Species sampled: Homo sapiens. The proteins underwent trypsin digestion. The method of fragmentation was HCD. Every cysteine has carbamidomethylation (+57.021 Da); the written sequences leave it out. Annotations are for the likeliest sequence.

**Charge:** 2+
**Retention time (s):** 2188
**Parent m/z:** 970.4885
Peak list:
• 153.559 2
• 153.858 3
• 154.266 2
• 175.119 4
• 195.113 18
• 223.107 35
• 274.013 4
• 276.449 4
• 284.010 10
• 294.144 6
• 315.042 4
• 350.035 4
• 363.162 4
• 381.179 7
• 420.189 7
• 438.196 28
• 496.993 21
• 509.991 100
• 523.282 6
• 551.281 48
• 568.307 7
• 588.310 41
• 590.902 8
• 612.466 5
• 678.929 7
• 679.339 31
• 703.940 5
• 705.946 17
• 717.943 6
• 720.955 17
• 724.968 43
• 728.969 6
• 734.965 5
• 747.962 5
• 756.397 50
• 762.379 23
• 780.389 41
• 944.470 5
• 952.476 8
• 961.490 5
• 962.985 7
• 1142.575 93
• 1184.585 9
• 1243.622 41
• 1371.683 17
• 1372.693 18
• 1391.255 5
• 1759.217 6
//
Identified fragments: y(1) (175.119), y(6) (588.310), y(8) (756.397), y(10) (944.470), y(12) (1142.575), y(13) (1243.622), y(14) (1371.683), b(12) (1184.585), b(2)-H2O (223.107), b(3)-H2O (294.144), b(4)-H2O (381.179), b(5)-H2O (438.196), b(6)-H2O (551.281), b(7)-H2O (679.339), b(8)-H2O (780.389), precursor-H2O^2 (961.490), y(14) isotope (1372.693)
Candidate sequences:
  (+42.01)-TPASGLQTPTSTPAPGSATR 0.90
Mods: acetylation on the N-terminus
Formula: C81H134N24O31
Backbone bonds with an ion: 7 of 19
Species: Homo sapiens
Order not fixed by the main ion series: T1-L6, P9-T10, S11-T12, P13-A14, P15-T19